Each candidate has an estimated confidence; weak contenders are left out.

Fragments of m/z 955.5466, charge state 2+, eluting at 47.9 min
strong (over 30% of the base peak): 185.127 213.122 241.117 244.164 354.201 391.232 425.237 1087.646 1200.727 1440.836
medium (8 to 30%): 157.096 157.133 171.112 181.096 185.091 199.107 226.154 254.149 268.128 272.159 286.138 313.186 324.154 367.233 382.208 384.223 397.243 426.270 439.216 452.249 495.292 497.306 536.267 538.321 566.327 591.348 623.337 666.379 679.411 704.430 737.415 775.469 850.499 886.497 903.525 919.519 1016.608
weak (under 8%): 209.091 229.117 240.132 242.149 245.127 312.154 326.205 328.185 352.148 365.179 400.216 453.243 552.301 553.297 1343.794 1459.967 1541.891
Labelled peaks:
244.164	y2
391.232	y3
591.348	y5
704.430	y6
775.469	y7
903.525	y8
1016.608	y9
1087.646	y10
1200.727	y11
1343.794	y12
1440.836	y13
1541.891	y14
185.127	b2
272.159	b3
226.154	y2-H2O
886.497	y8-NH3
254.149	b3-H2O
452.249	b5-H2O
157.133	a2
268.128	SPT-H2O internal
286.138	SPT internal
313.186	AIQ internal
328.185	E(me)IA internal
354.201	PE(me)I internal
384.223	AIQA internal
400.216	QALS internal
425.237	PE(me)IA internal
426.270	IAIQ internal
439.216	PTPE(me) internal
538.321	PE(me)IAI internal
552.301	PTPE(me)I internal
623.337	PTPE(me)IA internal
666.379	PE(me)IAIQ internal
Top hit: LASPTPE(me)IAIQALSIFPK
Confidence: 90%
Elemental formula: C90H148N20O25
Calculated mass: 1909.0925 Da
Precursor error: -7.2 ppm
Matched intensity: 62%
Bonds covered: 14 of 17
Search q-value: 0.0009
Source protein: Thioesterase-like protein (Fjoh_2629, A5FGK9)
Location: 121-138
Taxon: Flavobacterium johnsoniae
Neutral mass: 1909.079 Da
Order not fixed by the main ion series: L1-A2, S14-I15, P17-K18

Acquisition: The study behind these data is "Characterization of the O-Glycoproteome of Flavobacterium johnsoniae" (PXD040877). Organism of origin: Flavobacterium johnsoniae UW101. Sample conditions: strain: UW101; material: soluble fraction; extract: SDS-PAGE gel bands, trypsin digest. The peptides result from digestion with trypsin. Instrument for these spectra: Orbitrap Fusion Lumos.